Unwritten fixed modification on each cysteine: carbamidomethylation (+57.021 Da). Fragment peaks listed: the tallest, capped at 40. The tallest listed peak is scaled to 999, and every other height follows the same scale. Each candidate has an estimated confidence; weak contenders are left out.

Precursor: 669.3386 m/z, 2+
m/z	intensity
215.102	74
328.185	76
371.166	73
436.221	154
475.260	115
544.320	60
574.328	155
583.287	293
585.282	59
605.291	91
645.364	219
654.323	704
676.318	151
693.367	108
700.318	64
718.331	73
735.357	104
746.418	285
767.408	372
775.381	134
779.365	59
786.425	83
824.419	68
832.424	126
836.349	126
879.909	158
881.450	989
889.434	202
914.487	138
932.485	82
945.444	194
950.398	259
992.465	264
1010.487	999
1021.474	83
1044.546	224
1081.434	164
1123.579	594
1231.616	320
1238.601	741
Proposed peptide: VDLENLAFSAMK
Estimated confidence: confident, 99%
Modified residues: none; Formula: C59H96N14O19S; Calculated mass: 1336.6697 Da; Error: -5.3 ppm; Matched intensity: 54%; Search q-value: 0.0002; Neutral mass: 1336.663 Da
Fragment annotation: 436.221 y_4+, 583.287 y_5+ +F, 654.323 y_6+ +A, 767.408 y_7+ +L, 881.450 y_8+ +N, 1010.487 y_9+ +E, 1123.579 y_10+ +L, 1238.601 y_11+ +D, 215.102 b_2+ +VD, 328.185 b_3+ +L
Looks chimeric with: MALGLPVAAVMNCADNTGAK/3 at m/z 668.66, with 676.318 y_7+, 836.349 y_8+, 950.398 y_9+, 1081.434 y_10+

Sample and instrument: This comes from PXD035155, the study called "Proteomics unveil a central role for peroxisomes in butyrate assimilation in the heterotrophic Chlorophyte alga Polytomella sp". The specimen is from Polytomella sp. SAG 198.80. Experimental condition: strain: SAG 198.80; material: cells; medium: HAP medium with acetate (1 gC/L); time: exponential growth phase. The digest was prepared with trypsin. The peptides were measured on Q Exactive HF.